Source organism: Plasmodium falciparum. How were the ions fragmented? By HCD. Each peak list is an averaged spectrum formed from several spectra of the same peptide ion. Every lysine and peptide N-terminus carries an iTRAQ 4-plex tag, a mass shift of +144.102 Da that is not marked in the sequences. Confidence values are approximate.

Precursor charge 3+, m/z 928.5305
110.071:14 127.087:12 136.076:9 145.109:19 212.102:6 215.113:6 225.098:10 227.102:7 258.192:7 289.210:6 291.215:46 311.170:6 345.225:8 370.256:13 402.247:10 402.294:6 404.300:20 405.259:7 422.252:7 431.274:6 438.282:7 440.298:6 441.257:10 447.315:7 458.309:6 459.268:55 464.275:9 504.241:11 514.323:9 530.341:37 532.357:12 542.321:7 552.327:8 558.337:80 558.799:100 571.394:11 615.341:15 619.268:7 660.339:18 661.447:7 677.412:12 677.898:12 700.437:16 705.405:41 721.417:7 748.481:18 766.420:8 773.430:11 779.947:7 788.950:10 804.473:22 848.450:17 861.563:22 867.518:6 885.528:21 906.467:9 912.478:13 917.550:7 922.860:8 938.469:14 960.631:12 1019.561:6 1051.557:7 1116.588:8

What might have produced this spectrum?
  YRPNVLNDIISHEQVISTIKR (prob. 0.99)

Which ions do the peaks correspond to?
| m/z | ion |
|---|---|
| 110.071 | imm H |
| 136.076 | imm Y |
| 145.109 | whole tag |
| 311.170 | int. PNV |
| 447.315 | y2 |
| 464.275 | b2 |
| 558.799 | b8++ |
| 615.341 | b9++ |
| 661.447 | y4 |
| 677.898 | y10++ |
| 721.417 | y11++ |
| 748.481 | y5 |
| 848.450 | b13++ |
| 861.563 | y6 |
| 912.478 | b14++ |
| 922.860 | parent-NH3+++ |
| 960.631 | y7 |
| 1116.588 | b8 |

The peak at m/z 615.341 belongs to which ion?
The peak at m/z 615.341 is b9++: the first 9 residues (YRPNVLNDI), charge 2+.

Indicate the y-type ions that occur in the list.
y2, y4, y5, y6, y7, y10 and y11.

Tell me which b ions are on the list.
b2, b8, b9, b13 and b14.